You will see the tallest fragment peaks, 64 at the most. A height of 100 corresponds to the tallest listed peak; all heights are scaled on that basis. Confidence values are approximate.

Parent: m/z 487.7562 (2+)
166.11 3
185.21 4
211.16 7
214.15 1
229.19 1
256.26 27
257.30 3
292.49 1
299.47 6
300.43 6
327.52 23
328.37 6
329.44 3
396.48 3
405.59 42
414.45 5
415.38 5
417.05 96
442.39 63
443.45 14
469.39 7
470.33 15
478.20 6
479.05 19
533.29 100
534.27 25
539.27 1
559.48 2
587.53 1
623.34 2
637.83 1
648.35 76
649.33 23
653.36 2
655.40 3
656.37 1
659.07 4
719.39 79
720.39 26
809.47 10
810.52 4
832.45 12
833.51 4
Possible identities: {"AAIADPNRF": "99%"}
Modifications: none
Error: -0.3 ppm
Matched intensity: 84%
Cleavages seen: 7 of 8
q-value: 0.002
Source protein: Slr1794 protein (slr1794, P72799)
Protein positions: 204-212
Neutral mass: 973.498 Da
Peptide ends: one end was not made by the enzyme
Stretches of unproven order: none
Peak identities:
* 166.11 = y1
* 533.29 = y4
* 648.35 = y5
* 719.39 = y6
* 832.45 = y7
* 417.05 = y7^2+
* 256.26 = b3
* 442.39 = b5
* 539.27 = b6
* 653.36 = b7
* 809.47 = b8
* 405.59 = b8^2+
* 479.05 = precursor-H2O^2+
* 443.45 = b5 isotope
* 534.27 = y4 isotope
* 649.33 = y5 isotope
* 720.39 = y6 isotope
* 810.52 = b8 isotope
* 833.51 = y7 isotope

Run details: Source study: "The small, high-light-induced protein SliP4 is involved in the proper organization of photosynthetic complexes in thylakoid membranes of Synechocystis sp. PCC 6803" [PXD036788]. Sample from Synechocystis sp. PCC 6803. Protein cleavage by trypsin. The instrument used was LTQ Orbitrap Velos. Fragment tolerance: 0.5 m/z.